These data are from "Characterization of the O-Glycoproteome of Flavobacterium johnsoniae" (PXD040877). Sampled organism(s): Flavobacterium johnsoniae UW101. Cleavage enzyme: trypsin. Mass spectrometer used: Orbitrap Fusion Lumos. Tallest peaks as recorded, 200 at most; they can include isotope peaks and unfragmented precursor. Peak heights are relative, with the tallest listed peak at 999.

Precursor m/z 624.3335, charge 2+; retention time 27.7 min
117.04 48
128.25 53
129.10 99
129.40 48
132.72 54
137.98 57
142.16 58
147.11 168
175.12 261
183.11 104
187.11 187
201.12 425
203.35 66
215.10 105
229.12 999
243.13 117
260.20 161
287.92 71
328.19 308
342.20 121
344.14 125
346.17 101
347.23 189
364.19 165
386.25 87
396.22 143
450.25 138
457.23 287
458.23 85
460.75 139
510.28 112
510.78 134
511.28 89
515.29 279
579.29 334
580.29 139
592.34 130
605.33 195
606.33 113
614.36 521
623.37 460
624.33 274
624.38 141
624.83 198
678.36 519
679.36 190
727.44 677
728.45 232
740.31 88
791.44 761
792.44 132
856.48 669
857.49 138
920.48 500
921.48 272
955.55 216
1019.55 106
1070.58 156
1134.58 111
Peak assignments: 175.12 [y1]; 450.25 [y3]; 579.29 [y4]; 678.36 [y5]; 791.44 [y6]; 396.22 [y6++]; 920.48 [y7]; 460.75 [y7++]; 1019.55 [y8]; 510.28 [y8++]; 1134.58 [y9]; 229.12 [b2]; 328.19 [b3]; 457.23 [b4]; 386.25 [y3-CH4SO]; 515.29 [y4-CH4SO]; 614.36 [y5-CH4SO]; 727.44 [y6-CH4SO]; 856.48 [y7-CH4SO]; 955.55 [y8-CH4SO]; 1070.58 [y9-CH4SO]; 201.12 [a2]; 592.34 [parent-CH4SO++]; 624.33 [parent++]; 187.11 [internal-DV-CO]; 215.10 [internal-DV]; 243.13 [internal-EL]; 342.20 [internal-VEL]; 344.14 [internal-DVE]; 458.23 [b4 isotope]; 510.78 [y8++ isotope]; 511.28 [y8++ 2nd isotope]; 580.29 [y4 isotope]; 624.83 [parent++ isotope]; 679.36 [y5 isotope]; 728.45 [y6-CH4SO isotope]; 792.44 [y6 isotope]; 857.49 [y7-CH4SO isotope]; 921.48 [y7 isotope]
Best candidate: LDVELVEM[Oxidation]KR - 0.99
Modifications: oxidation on M8
Molecular formula: C53H94N14O18S
Mass error: -5.3 ppm
Bond coverage: 8 of 9
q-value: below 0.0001
Organism: Flavobacterium johnsoniae
Precursor neutral mass: 1246.652 Da